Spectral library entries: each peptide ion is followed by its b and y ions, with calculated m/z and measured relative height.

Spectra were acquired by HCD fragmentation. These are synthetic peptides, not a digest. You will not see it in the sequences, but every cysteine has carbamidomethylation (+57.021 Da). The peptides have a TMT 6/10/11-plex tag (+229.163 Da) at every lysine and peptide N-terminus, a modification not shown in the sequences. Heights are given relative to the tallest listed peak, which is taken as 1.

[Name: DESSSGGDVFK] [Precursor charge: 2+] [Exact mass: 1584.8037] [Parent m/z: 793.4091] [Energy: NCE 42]
Mass,intensity,ion
345.1971,0.950,b1+
376.2757,0.730,y1+
474.2397,0.560,b2+
523.3442,0.470,y2+
561.2718,0.310,b3+
622.4125,0.440,y3+
648.3038,0.210,b4+
735.3358,0.140,b5+
737.4395,0.060,y4+
792.3573,0.100,b6+
794.4610,0.070,y5+
849.3788,0.090,b7+
851.4824,0.100,y6+
938.5145,0.080,y7+
964.4057,1.000,b8+
1025.5465,0.060,y8+
1063.4741,0.110,b9+
1112.5785,0.060,y9+
1210.5425,0.050,b10+
1241.6211,0.040,y10+
END

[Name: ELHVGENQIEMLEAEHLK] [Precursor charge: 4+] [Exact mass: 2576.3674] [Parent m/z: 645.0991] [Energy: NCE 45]
Mass,intensity,ion
305.1815,0.460,b3++
313.7130,0.160,y3++
354.7157,0.070,b4++
359.2128,0.620,b1+
376.2757,0.960,y1+
383.2265,0.100,b5++
413.7528,0.030,y5++
447.7478,0.150,b6++
472.2969,1.000,b2+
478.2741,0.020,y6++
489.3598,0.710,y2+
504.7692,0.260,b7++
534.8162,0.020,y7++
568.7985,0.390,b8++
600.3364,0.010,y8++
609.3558,0.650,b3+
625.3406,0.070,b9++
626.4187,0.280,y3+
689.8618,0.120,b10++
708.4242,0.140,b4+
755.4613,0.100,y4+
765.4457,0.050,b5+
826.4984,0.120,y5+
894.4882,0.050,b6+
955.5410,0.090,y6+
1008.5312,0.030,b7+
1068.6251,0.040,y7+
1136.5897,0.010,b8+
1199.6655,0.020,y8+
END

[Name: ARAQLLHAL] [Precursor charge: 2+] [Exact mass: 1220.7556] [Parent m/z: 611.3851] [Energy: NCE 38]
Mass,intensity,ion
132.1019,0.030,y1+
203.1390,0.030,y2+
301.2073,0.020,b1+
328.7057,0.050,b4++
340.1979,0.250,y3+
385.2477,0.180,b5++
441.7898,0.450,b6++
453.2820,0.020,y4+
457.3084,0.030,b2+
510.3192,1.000,b7++
528.3455,0.020,b3+
545.8378,0.300,b8++
656.4041,0.050,b4+
769.4882,0.140,b5+
882.5723,0.420,b6+
1019.6312,0.020,b7+
END

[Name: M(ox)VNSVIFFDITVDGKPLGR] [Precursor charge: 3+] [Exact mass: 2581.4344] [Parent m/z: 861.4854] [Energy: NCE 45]
Mass,intensity,ion
175.1190,0.360,y1+
232.1404,0.100,y2+
345.2245,0.020,y3+
377.2056,0.140,b1+
400.2712,0.030,y5++
428.7820,0.570,y6++
442.2773,0.470,y4+
476.2740,0.060,b2+
486.2954,0.030,y7++
535.8296,0.050,y8++
586.3535,0.130,y9++
590.3170,0.120,b3+
642.8955,0.090,y10++
677.3490,0.340,b4+
773.9432,0.030,y12++
776.4174,0.300,b5+
799.5352,0.050,y5+
847.4774,0.030,y13++
856.5566,1.000,y6+
889.5015,0.130,b6+
953.5536,0.030,y15++
971.5836,0.180,y7+
1036.5698,0.030,b7+
1070.6520,0.120,y8+
1171.6996,0.220,y9+
1284.7837,0.130,y10+
1399.8107,0.080,y11+
1546.8790,0.070,y12+
1693.9475,0.050,y13+
END

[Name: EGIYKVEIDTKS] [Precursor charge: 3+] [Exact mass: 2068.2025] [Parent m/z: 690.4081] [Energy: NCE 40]
Mass,intensity,ion
359.2128,0.460,b1+
416.2343,0.450,b2+
463.3078,0.220,y2+
525.3234,0.330,b5++
529.3184,0.500,b3+
564.3555,1.000,y3+
574.8576,0.170,b6++
639.3789,0.370,b7++
679.3824,0.340,y4+
689.4213,0.060,y8++
692.3817,0.220,b4+
695.9210,0.060,b8++
753.4344,0.380,b9++
770.9530,0.060,y9++
792.4664,0.210,y5+
803.9583,0.040,b10++
856.0057,0.050,y11++
921.5090,0.280,y6+
1020.5775,0.160,y7+
1277.7506,0.050,b7+
END

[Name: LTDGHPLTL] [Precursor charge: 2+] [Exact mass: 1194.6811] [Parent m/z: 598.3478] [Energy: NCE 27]
Mass,intensity,ion
233.1496,0.090,y2+
343.2543,0.020,b1+
346.2336,0.010,y3+
376.7005,0.020,y7++
377.2083,0.370,b5++
425.7346,0.220,b6++
443.2864,0.540,y4+
482.2767,1.000,b7++
532.8005,0.540,b8++
559.3289,0.150,b3+
580.3453,0.070,y5+
616.3503,0.070,b4+
637.3668,0.070,y6+
752.3937,0.030,y7+
753.4092,0.780,b5+
END

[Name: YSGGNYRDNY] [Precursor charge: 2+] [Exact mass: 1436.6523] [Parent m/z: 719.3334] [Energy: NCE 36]
Mass,intensity,ion
182.0812,0.040,y1+
296.1241,0.040,y2+
393.2336,0.360,b1+
451.1936,0.030,y7++
480.2656,0.180,b2+
514.2616,0.190,b7++
537.2870,0.160,b3+
567.2521,0.080,y4+
571.7750,0.570,b8++
594.3085,0.270,b4+
628.7965,0.180,b9++
708.3514,1.000,b5+
730.3155,0.100,y5+
871.4147,0.410,b6+
901.3799,0.060,y7+
958.4013,0.230,y8+
1045.4333,0.810,y9+
1142.5428,0.030,b8+
END

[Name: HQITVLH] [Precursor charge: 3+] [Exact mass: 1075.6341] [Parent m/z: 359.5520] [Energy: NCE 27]
Mass,intensity,ion
156.0768,1.000,y1+
184.1182,0.150,b1++
184.6183,0.010,y3++
235.1421,0.020,y4++
248.1475,0.520,b2++
269.1608,0.420,y2+
304.6895,0.100,b3++
355.2133,0.190,b4++
355.7134,0.070,y6++
367.2291,0.830,b1+
368.2292,0.220,y3+
404.7476,0.040,b5++
469.2769,0.400,y4+
495.2877,0.430,b2+
582.3610,0.080,y5+
608.3718,0.030,b3+
709.4194,0.040,b4+
808.4879,0.050,b5+
END

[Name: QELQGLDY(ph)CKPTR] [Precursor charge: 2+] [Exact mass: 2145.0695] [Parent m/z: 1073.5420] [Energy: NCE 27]
Mass,intensity,ion
175.1190,0.210,y1+
358.2288,0.440,b1+
373.2194,0.440,y3+
487.2714,0.550,b2+
600.3555,0.420,b3+
709.8387,0.030,y9++
728.4140,0.610,b4+
730.4773,0.070,y4+
785.4355,0.130,b5+
830.4100,0.100,y11++
887.4360,0.030,b10++
890.5079,0.060,y5+
894.9313,0.080,y12++
898.5195,0.180,b6+
986.4862,0.130,b12++
1013.5465,1.000,b7+
1133.5376,0.690,y6+
1248.5646,0.100,y7+
1418.6700,0.130,y9+
END

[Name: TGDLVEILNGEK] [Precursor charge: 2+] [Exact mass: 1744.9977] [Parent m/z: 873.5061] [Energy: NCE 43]
Mass,intensity,ion
331.2179,0.130,b1+
376.2757,0.300,y1+
388.2393,0.070,b2+
503.2663,1.000,b3+
505.3183,0.050,y2+
562.3398,0.150,y3+
616.3503,0.300,b4+
676.3827,0.130,y4+
715.4188,0.210,b5+
789.4668,0.100,y5+
844.4614,0.390,b6+
902.5508,0.040,y6+
957.5454,0.090,b7+
1031.5934,0.040,y7+
1070.6295,0.040,b8+
1130.6619,0.020,y8+
1184.6724,0.020,b9+
1243.7460,0.020,y9+
END

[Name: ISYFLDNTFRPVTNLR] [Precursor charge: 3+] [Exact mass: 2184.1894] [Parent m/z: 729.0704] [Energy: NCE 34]
Mass,intensity,ion
175.1190,0.270,y1+
288.2030,0.040,y2+
343.2543,0.170,b1+
350.2110,0.040,y6++
428.2616,0.020,y7++
430.2863,0.080,b2+
501.7958,0.040,y8++
503.2936,0.040,y4+
552.3196,0.070,y9++
593.3496,0.140,b3+
602.3621,0.020,y5+
609.3411,1.000,y10++
666.8546,0.020,y11++
699.4148,0.440,y6+
740.4180,0.220,b4+
743.8983,0.140,b10++
796.9308,0.040,y13++
841.9588,0.030,b12++
853.5021,0.080,b5+
878.4625,0.060,y14++
892.4827,0.050,b13++
921.9785,0.240,y15++
949.5042,0.170,b14++
968.5291,0.380,b6+
1006.0461,0.100,b15++
1183.6196,0.020,b8+
END

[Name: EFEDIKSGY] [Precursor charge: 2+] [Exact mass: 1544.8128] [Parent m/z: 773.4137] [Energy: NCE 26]
Mass,intensity,ion
359.2128,0.330,b1+
506.2812,0.120,b2+
610.8500,0.500,b6++
635.3238,0.180,b3+
654.3660,0.360,b7++
682.8768,0.330,b8++
683.3926,0.300,y4+
750.3508,1.000,b4+
796.4766,0.860,y5+
863.4348,0.140,b5+
911.5035,0.200,y6+
1040.5461,0.120,y7+
1187.6146,0.280,y8+
END